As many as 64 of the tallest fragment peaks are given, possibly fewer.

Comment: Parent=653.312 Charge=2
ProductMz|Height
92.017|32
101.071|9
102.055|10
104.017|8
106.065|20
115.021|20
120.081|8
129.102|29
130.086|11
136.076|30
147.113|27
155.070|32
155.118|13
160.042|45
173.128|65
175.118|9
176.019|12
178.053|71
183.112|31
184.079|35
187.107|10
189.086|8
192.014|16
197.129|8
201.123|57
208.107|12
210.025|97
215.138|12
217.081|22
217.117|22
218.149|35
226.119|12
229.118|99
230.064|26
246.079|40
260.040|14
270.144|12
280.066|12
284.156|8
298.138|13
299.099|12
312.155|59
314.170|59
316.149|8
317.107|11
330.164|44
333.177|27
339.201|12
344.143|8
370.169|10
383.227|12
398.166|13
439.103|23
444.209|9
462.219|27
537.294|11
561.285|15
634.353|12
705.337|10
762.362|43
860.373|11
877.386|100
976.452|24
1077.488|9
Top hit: LDTVN[+0.9840]GGSVEDAK
Match probability: 99%
Calculated monoisotopic mass: 1304.6096 Da
Intensity explained: 41%
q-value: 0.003
Source protein: Transcription termination factor Rho (rho, I7G6F1)
Taxon: Mycolicibacterium smegmatis
Neutral mass: 1304.609 Da
Explained peaks:
- 877.39: y9
- 229.12: b2
- 312.16: b3-18
- 201.12: a2
- 330.16: b3
- 762.36: y8
- 218.15: y2
- 129.10: y1-18
- 333.18: y3
- 147.11: y1
- 462.22: y4
- 976.45: y10
- 561.29: y5
- 130.09: y1-17
- 317.11: internal N[+0.9840]GGS
- 705.34: y7
- 102.06: immonium E
- 444.21: y4-18
- 1077.49: y11
- 344.14: internal VED
- 316.15: y3-17

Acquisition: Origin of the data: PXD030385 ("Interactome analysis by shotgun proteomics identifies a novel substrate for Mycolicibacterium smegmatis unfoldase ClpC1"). Species sampled: Mycolicibacterium smegmatis MC2 155. Recorded for this sample: strain: MC2155; treatment: anti-FLAG co-immunoprecipitation. The peptides result from digestion with trypsin. The mass spectrometer was Q Exactive.